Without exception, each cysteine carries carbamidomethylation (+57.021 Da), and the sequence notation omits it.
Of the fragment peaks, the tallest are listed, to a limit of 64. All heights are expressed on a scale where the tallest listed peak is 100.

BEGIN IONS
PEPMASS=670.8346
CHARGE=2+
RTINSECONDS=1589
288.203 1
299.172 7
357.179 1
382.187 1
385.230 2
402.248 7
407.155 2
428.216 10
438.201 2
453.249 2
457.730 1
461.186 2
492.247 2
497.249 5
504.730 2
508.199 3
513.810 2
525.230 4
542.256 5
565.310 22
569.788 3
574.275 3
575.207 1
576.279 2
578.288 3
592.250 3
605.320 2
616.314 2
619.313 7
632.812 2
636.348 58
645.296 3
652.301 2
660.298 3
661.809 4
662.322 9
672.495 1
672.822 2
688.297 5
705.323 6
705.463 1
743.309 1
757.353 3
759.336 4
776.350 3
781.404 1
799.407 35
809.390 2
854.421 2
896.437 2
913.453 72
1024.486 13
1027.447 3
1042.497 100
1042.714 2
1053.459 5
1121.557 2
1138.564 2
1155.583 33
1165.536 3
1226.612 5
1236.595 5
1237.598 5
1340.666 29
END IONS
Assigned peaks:
  288.203 y(2)
  299.172 b(3)
  357.179 internal LEN
  402.248 y(3)
  407.155 internal ENY
  428.216 b(4)
  525.230 b(5)-NH3
  542.256 b(5)
  565.310 y(4)
  569.788 y(9)-NH3²⁺
  578.288 y(9)²⁺
  619.313 y(5)-NH3
  636.348 y(5)
  662.322 prec-NH3²⁺
  688.297 b(6)-NH3
  705.323 b(6)
  759.336 b(7)-NH3
  776.350 b(7)
  799.407 y(6)
  896.437 y(7)-NH3
  913.453 y(7)
  1024.486 y(8)-H2O
  1042.497 y(8)
  1053.459 b(9)
  1138.564 y(9)-NH3
  1155.583 y(9)
  1226.612 y(10)
  1340.666 prec
Likeliest peptide: NALENYAYNLR
Posterior probability: 0.99
Mods: none; Theoretical neutral mass: 1339.6521 Da; Precursor error: +1.9 ppm; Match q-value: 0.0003; Measured neutral mass: 1339.655 Da

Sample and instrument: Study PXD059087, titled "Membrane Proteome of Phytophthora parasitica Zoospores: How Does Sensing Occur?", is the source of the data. Sample organism: Phytophthora nicotianae. Sample conditions: material: zoospore cell body membrane fraction; time: zoospore stage; medium: V8 liquid medium, then 2% water agar for 7 days, zoospores released in water; extract: membrane-enriched (Mem-PER), SDS-PAGE gel band in-gel tryptic digest. Proteins were digested with trypsin. The measurements were made on timsTOF Pro.